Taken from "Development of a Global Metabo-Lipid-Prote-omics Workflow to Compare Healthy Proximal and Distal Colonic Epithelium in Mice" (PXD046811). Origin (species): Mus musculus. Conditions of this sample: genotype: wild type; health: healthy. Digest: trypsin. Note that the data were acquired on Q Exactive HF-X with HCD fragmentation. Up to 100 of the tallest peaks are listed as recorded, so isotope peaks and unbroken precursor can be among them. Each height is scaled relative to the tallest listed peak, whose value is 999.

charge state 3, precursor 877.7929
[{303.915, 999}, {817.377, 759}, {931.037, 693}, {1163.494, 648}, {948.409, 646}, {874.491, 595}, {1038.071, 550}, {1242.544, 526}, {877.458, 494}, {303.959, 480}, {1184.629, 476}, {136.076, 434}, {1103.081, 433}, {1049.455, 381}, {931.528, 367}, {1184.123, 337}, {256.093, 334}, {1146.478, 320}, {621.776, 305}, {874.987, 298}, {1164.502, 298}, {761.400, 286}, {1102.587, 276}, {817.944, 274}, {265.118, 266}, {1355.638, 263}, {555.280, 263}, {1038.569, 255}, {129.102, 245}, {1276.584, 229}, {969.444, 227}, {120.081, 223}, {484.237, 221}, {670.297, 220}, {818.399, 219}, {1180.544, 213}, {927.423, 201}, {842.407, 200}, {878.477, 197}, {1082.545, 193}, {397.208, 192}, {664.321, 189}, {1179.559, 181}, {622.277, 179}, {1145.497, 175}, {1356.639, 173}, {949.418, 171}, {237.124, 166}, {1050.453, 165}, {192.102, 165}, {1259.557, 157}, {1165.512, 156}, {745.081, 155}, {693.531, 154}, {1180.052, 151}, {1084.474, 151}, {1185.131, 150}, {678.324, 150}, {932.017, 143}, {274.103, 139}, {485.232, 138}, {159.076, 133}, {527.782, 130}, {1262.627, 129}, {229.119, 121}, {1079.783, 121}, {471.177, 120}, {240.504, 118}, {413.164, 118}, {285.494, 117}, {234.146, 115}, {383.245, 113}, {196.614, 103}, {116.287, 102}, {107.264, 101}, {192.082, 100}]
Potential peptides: {"YTYEDVLLLSQFIRPYGGMLPR": "90%"}
Formula: C123H187N29O33S; Intensity explained: 30%; Protein's organism: Mus musculus; Neutral mass: 2630.357 Da; Order not shown by the fragments: Y1-T2, D5-V6, S10-P15, Y16-R22
What each peak is: 120.081 (imm. F) | 136.076 (imm. Y) | 237.124 (a2) | 265.118 (b2) | 397.208 (y7^2+) | 761.400 (y13^2+) | 817.944 (y14^2+) | 874.491 (y15^2+) | 874.987 (y15^2+ M+1) | 931.037 (y16^2+) | 1038.071 (y18^2+) | 1038.569 (y18^2+ M+1) | 1102.587 (y19^2+) | 1103.081 (y19^2+ M+1) | 1184.123 (y20^2+) | 1184.629 (y20^2+ M+1) | 1185.131 (y20^2+ M+2)